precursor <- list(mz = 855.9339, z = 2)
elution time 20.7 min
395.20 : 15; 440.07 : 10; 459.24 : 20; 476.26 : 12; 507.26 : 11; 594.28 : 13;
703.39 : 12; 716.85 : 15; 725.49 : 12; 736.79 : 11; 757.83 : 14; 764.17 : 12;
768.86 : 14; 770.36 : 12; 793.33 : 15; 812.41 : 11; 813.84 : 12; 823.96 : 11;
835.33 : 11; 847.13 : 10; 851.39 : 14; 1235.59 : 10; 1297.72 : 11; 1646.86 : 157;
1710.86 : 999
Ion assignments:
1235.59,y13
476.26,b4
459.24,b4-17
716.85,b15-17(2+)
1710.86,p
Leading candidate: YVGRPASASTAAGLM[Oxidation]SR
How sure: possible, 60%
Lower-ranked matches: anything else, possible, 40%

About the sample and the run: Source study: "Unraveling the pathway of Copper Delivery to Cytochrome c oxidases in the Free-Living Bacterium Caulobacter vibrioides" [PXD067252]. The material is from Caulobacter vibrioides NA1000. The sample: strain: NA1000; material: whole cells. Digestion enzyme: trypsin. Instrument = timsTOF Pro.